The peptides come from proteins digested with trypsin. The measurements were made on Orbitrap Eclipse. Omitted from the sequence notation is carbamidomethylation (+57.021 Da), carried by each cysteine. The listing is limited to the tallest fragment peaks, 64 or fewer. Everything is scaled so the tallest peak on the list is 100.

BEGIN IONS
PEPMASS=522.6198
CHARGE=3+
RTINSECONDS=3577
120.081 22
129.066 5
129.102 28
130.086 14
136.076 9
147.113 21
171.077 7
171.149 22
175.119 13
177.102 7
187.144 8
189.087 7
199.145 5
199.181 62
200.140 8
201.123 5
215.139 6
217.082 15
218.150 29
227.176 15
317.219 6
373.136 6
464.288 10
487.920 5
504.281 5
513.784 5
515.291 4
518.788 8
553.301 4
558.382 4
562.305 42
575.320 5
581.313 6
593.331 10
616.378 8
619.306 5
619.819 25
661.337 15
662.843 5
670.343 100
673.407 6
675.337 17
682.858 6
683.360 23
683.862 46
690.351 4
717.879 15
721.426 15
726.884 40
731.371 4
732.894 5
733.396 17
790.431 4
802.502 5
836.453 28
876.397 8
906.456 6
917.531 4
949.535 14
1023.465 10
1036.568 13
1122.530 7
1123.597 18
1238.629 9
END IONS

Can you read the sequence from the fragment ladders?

Neutral precursor mass: 1564.838 Da, from m/z 522.6198 at charge 3+.

The y series is read from the C-terminus and starts from water plus a proton (19.018):
y1 147.113: +128.095 = K
y2 218.150: +71.037 = A
y3 317.219: +99.069 = V
y4 464.288: +147.069 = F
y5 593.331: +129.043 = E
y6 721.426: +128.095 = K
y7 836.453: +115.027 = D
y8 949.535: +113.082 = L/I
y9 1036.568: +87.033 = S
y10 1123.597: +87.029 = S
y11 1238.629: +115.032 = D
Spacing between the final y ion and MH+: 327.22 = unidentified residues

Partial sequence: (327.22 Da)DSSLDKEFVAK. L = Leu or Ile.

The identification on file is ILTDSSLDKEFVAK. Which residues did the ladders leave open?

ILT accounts for the 327.22 gap (calc. 327.216).
The whole peptide comes to 1564.835 Da, against 1564.838 measured.

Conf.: high
Peak identities: 120.08 F immonium | 129.10 y1-H2O | 130.09 y1-NH3 | 147.11 y1 | 187.14 internal LT-CO | 189.09 internal TD-CO | 199.18 a2 | 200.14 y2-H2O | 201.12 y2-NH3 | 215.14 internal LT | 217.08 internal TD | 218.15 y2 | 227.18 b2 | 317.22 y3 | 464.29 y4 | 504.28 internal KEFV | 518.79 y9^2 | 553.30 y10-H2O^2 | 562.31 y10^2 | 575.32 y5-H2O | 593.33 y5 | 619.82 y11^2 | 661.34 y12-H2O^2 | 670.34 y12^2 | 717.88 y13-H2O^2 | 721.43 y6 | 726.88 y13^2 | 836.45 y7 | 949.54 y8 | 1036.57 y9 | 1123.60 y10 | 1238.63 y11